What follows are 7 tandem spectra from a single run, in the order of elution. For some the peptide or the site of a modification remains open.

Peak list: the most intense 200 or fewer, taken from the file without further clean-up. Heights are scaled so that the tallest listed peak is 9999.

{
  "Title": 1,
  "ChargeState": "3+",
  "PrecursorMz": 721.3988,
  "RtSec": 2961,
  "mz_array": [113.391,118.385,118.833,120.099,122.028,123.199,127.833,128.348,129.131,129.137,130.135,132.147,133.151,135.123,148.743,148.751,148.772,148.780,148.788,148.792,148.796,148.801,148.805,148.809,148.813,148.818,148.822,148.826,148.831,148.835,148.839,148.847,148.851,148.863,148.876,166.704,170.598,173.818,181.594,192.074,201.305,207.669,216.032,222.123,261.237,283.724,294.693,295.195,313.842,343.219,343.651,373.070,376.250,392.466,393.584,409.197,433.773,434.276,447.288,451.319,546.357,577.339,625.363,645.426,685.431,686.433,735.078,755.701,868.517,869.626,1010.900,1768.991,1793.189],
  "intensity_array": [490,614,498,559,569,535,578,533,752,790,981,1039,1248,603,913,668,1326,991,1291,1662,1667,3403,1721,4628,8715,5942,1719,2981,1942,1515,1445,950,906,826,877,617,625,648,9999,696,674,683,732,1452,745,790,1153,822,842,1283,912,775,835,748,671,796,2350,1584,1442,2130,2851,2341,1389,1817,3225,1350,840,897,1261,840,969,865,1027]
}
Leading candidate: (+304.21)-AAVVTS(+79.97)PPPTTAPHK(+304.21)
How sure: 90%
Other possibilities: (+304.21)-AAVVT(+79.97)SPPPTTAPHK(+304.21) 10%
Positional isomers that this scan does not fully resolve.
Formula: C82[13C]14H159N20[15N]4O29P
Protein: Alpha-adducin (Add1, Q9QYC0)
What each peak is (first sequence): [(685.431, "y3"), (546.357, "b3"), (451.319, "y1"), (645.426, "b4"), (447.288, "b2"), (625.363, "y9++"), (686.433, "y3 M+1"), (343.219, "y3++"), (133.151, "reporter"), (294.693, "y2++"), (132.147, "reporter"), (130.135, "reporter"), (376.250, "b1"), (295.195, "y2++ M+1"), (129.137, "reporter"), (129.131, "reporter")]

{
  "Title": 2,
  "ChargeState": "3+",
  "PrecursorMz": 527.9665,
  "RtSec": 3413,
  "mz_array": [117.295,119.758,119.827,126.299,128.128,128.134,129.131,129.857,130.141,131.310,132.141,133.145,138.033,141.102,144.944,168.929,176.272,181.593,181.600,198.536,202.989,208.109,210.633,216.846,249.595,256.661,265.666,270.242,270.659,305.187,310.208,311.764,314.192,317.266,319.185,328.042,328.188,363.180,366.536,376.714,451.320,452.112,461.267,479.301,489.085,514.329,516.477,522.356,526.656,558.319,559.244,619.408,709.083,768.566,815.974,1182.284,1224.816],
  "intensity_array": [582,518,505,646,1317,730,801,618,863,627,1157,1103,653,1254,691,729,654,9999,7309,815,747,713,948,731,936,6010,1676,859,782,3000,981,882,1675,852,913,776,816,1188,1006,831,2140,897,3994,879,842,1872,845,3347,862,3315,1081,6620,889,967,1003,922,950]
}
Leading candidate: (+304.21)-SS(+79.97)PPPLPAK(+304.21)
How sure: 85%
Other possibilities: (+304.21)-S(+79.97)SPPPLPAK(+304.21) 15%
Positional isomers that this scan does not fully resolve.
Formula: C57[13C]14H119N12[15N]4O21P
Protein: Pleckstrin homology-like domain family B member 1 (Phldb1, Q6PDH0)
What each peak is (first sequence): [(619.408, "y3"), (461.267, "b2-H3PO4"), (522.356, "y2"), (558.319, "b3-H3PO4"), (451.320, "y1"), (128.128, "reporter"), (132.141, "reporter"), (133.145, "reporter"), (559.244, "b2"), (310.208, "y3++"), (130.141, "reporter"), (129.131, "reporter"), (128.134, "reporter")]

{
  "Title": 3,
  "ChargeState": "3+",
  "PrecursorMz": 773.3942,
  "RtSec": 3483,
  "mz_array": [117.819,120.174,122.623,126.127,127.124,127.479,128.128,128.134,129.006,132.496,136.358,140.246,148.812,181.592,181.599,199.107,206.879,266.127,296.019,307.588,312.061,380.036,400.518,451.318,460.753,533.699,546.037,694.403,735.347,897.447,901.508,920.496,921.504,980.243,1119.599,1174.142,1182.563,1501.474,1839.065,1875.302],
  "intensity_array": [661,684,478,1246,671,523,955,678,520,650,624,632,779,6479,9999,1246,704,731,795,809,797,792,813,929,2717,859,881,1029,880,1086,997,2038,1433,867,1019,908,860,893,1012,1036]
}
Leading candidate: (+304.21)-GSLS(+79.97)SVTPSPTPENEK(+304.21)
How sure: 25%
Other possibilities: (+304.21)-GS(+79.97)LSSVTPSPTPENEK(+304.21) 10%; (+304.21)-GSLSSVT(+79.97)PSPTPENEK(+304.21) 10%; (+304.21)-GSLSS(+79.97)VTPSPTPENEK(+304.21) 10%; something else 45%
Positional isomers that this scan does not fully resolve.
What each peak is (first sequence): [(460.753, "y5++"), (920.496, "y5"), (921.504, "y5 M+1"), (126.127, "reporter"), (897.447, "b6-H2O"), (694.403, "y3"), (128.128, "reporter"), (451.318, "y1"), (1182.563, "b9-H2O"), (128.134, "reporter"), (127.124, "reporter")]

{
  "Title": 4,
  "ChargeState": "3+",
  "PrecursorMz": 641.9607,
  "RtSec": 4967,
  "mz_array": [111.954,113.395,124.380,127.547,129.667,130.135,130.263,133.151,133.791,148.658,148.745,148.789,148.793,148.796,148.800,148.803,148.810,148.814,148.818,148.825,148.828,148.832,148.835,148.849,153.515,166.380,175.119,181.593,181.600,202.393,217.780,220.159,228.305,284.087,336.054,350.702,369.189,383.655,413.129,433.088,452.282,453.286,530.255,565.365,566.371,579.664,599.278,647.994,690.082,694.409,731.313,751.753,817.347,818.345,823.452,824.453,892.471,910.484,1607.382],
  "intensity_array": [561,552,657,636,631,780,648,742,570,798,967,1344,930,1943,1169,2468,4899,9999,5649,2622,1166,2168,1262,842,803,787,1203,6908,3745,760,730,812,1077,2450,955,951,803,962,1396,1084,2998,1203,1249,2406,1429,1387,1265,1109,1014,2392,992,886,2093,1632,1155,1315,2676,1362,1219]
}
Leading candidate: (+304.21)-FLEESVSMS(+79.97)PEER
How sure: 95%
Formula: C73[13C]7H128N17[15N]2O31PS
What each peak is: [(452.282, "b1"), (892.471, "b5-H2O"), (565.365, "b2"), (694.409, "b3"), (817.347, "y7-H3PO4"), (818.345, "y7-H3PO4 M+1"), (566.371, "b2 M+1"), (910.484, "b5"), (599.278, "y5-H3PO4"), (530.255, "y4"), (175.119, "y1"), (453.286, "b1 M+1"), (823.452, "b4"), (130.135, "reporter"), (133.151, "reporter")]

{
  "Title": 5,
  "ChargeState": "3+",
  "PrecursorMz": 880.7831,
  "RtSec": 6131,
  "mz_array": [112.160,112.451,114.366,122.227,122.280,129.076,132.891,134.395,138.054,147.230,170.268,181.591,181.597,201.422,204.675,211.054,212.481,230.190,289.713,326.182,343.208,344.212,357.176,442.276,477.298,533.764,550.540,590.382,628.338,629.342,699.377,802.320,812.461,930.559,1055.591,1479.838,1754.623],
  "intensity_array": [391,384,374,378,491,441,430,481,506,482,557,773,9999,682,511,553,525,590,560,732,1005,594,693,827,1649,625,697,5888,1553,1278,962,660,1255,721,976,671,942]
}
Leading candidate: (+304.21)-TALPTS(+79.97)GSSTGELELLAGEVPAR
How sure: 25%
Other possibilities: (+304.21)-TALPTSGS(+79.97)STGELELLAGEVPAR 20%; (+304.21)-TALPT(+79.97)SGSSTGELELLAGEVPAR 15%; (+304.21)-TALPTSGSS(+79.97)TGELELLAGEVPAR 15%; something else 25%
Positional isomers that this scan does not fully resolve.
What each peak is (first sequence): [(590.382, "b3"), (477.298, "b2"), (628.338, "y6"), (629.342, "y6 M+1"), (812.461, "y8"), (343.208, "y3"), (699.377, "y7"), (442.276, "y4"), (326.182, "y3-NH3"), (357.176, "internal AGEV")]

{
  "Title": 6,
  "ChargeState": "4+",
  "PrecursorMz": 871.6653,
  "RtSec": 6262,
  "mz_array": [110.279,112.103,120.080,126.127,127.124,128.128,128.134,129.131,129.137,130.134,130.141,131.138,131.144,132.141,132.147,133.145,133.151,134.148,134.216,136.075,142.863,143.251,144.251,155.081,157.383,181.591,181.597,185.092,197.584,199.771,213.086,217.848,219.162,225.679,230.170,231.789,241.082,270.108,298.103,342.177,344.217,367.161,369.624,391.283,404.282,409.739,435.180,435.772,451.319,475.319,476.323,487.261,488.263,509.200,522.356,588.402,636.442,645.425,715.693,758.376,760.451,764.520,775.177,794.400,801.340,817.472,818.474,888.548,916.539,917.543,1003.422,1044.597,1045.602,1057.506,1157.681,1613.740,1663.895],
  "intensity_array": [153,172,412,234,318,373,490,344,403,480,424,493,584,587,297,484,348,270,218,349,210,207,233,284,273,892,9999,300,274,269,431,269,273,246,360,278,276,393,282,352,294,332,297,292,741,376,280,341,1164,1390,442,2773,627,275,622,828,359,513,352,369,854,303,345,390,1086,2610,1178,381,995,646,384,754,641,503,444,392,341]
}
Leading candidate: (+304.21)-VALGDGVQLPPGDYSTT(+79.97)PGGTLFSTT(+79.97)PGGTR
How sure: 25%
Other possibilities: (+304.21)-VALGDGVQLPPGDYS(+79.97)TTPGGTLFSTT(+79.97)PGGTR 10%; (+304.21)-VALGDGVQLPPGDYSTT(+79.97)PGGTLFS(+79.97)TTPGGTR 10%; (+304.21)-VALGDGVQLPPGDYST(+79.97)TPGGTLFSTT(+79.97)PGGTR 5%; something else 50%
Positional isomers that this scan does not fully resolve.
What each peak is (first sequence): [(487.261, "y5"), (817.472, "b6"), (475.319, "b2"), (818.474, "b6 M+1"), (916.539, "b7"), (760.451, "b5"), (588.402, "b3"), (1044.597, "b8"), (404.282, "b1"), (917.543, "b7 M+1"), (1045.602, "b8 M+1"), (488.263, "y5 M+1"), (132.141, "reporter"), (131.144, "reporter"), (645.425, "b4"), (131.138, "reporter"), (128.134, "reporter"), (133.145, "reporter"), (130.134, "reporter"), (1157.681, "b9"), (476.323, "b2 M+1"), (130.141, "reporter"), (120.080, "imm. F"), (129.137, "reporter"), (270.108, "internal PGD"), (1003.422, "y9"), (888.548, "a7"), (128.128, "reporter"), (758.376, "y8-H3PO4"), (136.075, "imm. Y"), (133.151, "reporter"), (129.131, "reporter"), (367.161, "internal PPGD"), (127.124, "reporter"), (132.147, "reporter"), (134.148, "reporter"), (126.127, "reporter")]

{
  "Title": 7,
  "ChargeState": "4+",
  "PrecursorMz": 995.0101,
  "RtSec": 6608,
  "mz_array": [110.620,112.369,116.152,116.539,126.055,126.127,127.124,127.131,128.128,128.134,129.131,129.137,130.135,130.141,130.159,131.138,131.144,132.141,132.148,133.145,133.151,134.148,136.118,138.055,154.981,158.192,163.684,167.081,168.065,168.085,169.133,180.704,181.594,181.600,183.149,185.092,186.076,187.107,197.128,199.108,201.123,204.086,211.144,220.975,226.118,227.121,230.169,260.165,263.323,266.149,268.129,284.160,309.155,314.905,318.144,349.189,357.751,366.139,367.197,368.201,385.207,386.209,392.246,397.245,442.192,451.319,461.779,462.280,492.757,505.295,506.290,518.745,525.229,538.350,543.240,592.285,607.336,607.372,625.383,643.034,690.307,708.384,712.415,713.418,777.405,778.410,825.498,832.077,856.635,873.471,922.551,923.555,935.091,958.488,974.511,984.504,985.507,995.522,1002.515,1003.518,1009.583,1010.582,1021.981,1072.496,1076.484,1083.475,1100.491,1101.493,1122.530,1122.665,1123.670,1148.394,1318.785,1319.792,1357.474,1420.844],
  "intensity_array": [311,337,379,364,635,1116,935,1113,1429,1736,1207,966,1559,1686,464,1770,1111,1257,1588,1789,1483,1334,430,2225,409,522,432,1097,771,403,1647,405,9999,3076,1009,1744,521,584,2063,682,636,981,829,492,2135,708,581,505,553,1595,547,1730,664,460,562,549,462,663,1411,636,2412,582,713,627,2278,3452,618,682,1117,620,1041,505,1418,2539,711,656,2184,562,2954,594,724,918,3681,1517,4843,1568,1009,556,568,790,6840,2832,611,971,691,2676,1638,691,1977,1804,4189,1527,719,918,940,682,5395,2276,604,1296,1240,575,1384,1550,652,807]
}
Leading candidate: (+304.21)-SNTTS(+79.97)PQPQTDTFSLADVPSVTPVLSPLSSSK(+304.21)
How sure: 90%
Formula: C158[13C]14H281N38[15N]4O62P
Protein: Muscular LMNA-interacting protein (Mlip, Q5FW52)
What each peak is: [(922.551, "y6"), (1100.491, "b7"), (777.405, "b5-H3PO4"), (1009.583, "y7"), (712.415, "y4"), (451.319, "y1"), (625.383, "y3"), (923.555, "y6 M+1"), (538.350, "y2"), (385.207, "internal PSVT"), (442.192, "internal PQTD"), (1101.493, "b7 M+1"), (607.336, "b3"), (226.118, "internal PQ"), (197.128, "internal VP"), (1002.515, "b7-H3PO4"), (1003.518, "b7-H3PO4 M+1"), (133.145, "reporter"), (131.138, "reporter"), (185.092, "internal PS"), (128.134, "reporter"), (284.160, "internal VPS"), (130.141, "reporter"), (169.133, "internal VP-CO"), (266.149, "internal VPS-H2O"), (132.148, "reporter"), (778.410, "b5-H3PO4 M+1"), (130.135, "reporter"), (1319.792, "y10 M+1"), (1010.582, "y7 M+1"), (713.418, "y4 M+1"), (133.151, "reporter"), (128.128, "reporter"), (1318.785, "y10"), (134.148, "reporter"), (1122.665, "y8"), (132.141, "reporter"), (1123.670, "y8 M+1"), (129.131, "reporter"), (126.127, "reporter"), (127.131, "reporter"), (131.144, "reporter"), (167.081, "internal PS-H2O"), (506.290, "b2"), (183.149, "internal PL-CO"), (825.498, "y5"), (129.137, "reporter"), (127.124, "reporter"), (708.384, "b4"), (1072.496, "a7"), (211.144, "internal PL"), (690.307, "internal PQTDTF"), (392.246, "b1"), (543.240, "internal PQTDT"), (227.121, "internal PQ M+1"), (199.108, "internal TP"), (462.280, "y6++ M+1"), (1083.475, "b7-NH3"), (201.123, "internal SL"), (397.245, "internal VTPV"), (505.295, "y7++"), (461.779, "y6++"), (187.107, "internal SV"), (386.209, "internal PSVT M+1"), (607.372, "y3-H2O")]

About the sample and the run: The sample material stems from Mus musculus. Urea lysis, reduction/alkylation, Lys-C/trypsin digestion, TMT16plex (heart, kidney) or TMT11plex (liver) labelling with pooled reference channel, Fe-NTA phosphopeptide enrichment; nanoLC on Orbitrap Eclipse/Lumos, SPS-MS3, FAIMS. Sample details: strain: Collaborative Cross strains (mixed in multiplex); material: heart; treatment: fasted 6 hours; extract: Fe-NTA phosphopeptide enrichment; multiplexed samples: male and female mice of 58 Collaborative Cross strains plus pooled reference. Proteins were cut into peptides with trypsin. Peptides were fragmented with HCD.